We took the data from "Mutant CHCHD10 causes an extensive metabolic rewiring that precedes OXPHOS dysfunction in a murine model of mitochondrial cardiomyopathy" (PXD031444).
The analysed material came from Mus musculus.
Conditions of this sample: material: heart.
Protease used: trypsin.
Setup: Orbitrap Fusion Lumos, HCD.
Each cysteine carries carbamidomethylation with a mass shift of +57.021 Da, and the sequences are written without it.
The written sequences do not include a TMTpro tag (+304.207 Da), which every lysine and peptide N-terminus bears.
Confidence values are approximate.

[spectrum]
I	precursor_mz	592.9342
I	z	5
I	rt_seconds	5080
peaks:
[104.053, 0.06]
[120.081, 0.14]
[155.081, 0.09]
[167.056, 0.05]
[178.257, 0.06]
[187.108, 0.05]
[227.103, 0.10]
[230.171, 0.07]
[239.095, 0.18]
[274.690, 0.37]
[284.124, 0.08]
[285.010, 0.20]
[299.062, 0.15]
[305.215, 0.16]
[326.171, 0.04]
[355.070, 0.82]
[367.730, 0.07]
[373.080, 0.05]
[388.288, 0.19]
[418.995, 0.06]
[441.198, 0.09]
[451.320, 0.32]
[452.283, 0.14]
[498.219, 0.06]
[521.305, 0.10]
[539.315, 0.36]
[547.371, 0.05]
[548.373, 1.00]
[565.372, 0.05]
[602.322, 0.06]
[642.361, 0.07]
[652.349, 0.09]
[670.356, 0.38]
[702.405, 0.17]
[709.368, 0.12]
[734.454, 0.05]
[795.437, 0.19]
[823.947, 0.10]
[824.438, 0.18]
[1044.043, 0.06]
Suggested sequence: FSMPGFKGEGPEVDVNLPK
Probability correct: 0.99
Modifications: only the fixed ones | Elemental formula: C117[13C]21H217N25[15N]6O37S | Precursor mass error: +1.6 ppm | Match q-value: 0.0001 | Species: Mus musculus
Labelled peaks:
y1 +K: 451.320
y2 +P: 548.373
y2^2: 274.690
b1 +F: 452.283
b2 +S: 539.315
b3 +M: 670.356
b5 +PG: 824.438
b7^2 +FK: 702.405
b9^2 +GE: 795.437
b10^2 +G: 823.947
b14^2: 1044.043
b2-18: 521.305
b3-18: 652.349
a3: 642.361
int PG: 155.081
int PE: 227.103
int EGP: 284.124
int PEV: 326.171
int PEVD: 441.198
int PGFK: 734.454
imm(M): 104.053
imm(F): 120.081
intact tag: 305.215